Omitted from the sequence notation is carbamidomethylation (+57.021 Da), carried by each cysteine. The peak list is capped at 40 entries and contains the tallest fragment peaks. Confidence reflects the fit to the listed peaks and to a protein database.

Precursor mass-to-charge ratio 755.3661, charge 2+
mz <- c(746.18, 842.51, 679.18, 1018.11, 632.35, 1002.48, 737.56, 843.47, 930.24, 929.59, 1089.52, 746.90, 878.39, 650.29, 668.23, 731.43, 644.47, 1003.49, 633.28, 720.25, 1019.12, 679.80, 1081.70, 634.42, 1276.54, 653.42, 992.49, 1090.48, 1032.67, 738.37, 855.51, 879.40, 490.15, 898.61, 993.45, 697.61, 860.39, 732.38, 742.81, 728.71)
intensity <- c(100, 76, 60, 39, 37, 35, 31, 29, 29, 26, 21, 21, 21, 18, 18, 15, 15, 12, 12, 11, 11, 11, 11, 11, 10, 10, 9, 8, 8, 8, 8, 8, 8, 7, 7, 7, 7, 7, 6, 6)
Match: GFDTSCPIGDLISK (probable, 90%)
Chemical formula: C65H104N16O23S
Calculated mass: 1508.7181 Da
Backbone bonds with an ion: 6 of 13
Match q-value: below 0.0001
Observed mass: 1508.718 Da
Order not fixed by the main ion series: G1-F2, D3-T4, P7-I8, G9-I12, S13-K14
Assignments:
y6	632.35
y8	842.51
y9	1002.48
y10	1089.52
y12²⁺	653.42
b6	668.23
b8	878.39
b12	1276.54
y12-H2O²⁺	644.47
b5-H2O	490.15
b6-H2O	650.29
b8-H2O	860.39
precursor-H2O²⁺	746.18
y6 13C	633.28
y8 13C	843.47
b8 13C	879.40
y9 13C	1003.49
y10 13C	1090.48

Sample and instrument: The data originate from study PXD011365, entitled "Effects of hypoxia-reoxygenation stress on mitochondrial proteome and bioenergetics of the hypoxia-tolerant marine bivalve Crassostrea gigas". The sample comes from Magallana gigas. Conditions of this sample: material: gill mitochondria; extract: phosphoprotein-enriched mitochondrial proteins. The sample was digested using trypsin. Fragment m/z values are accurate only to about 0.5.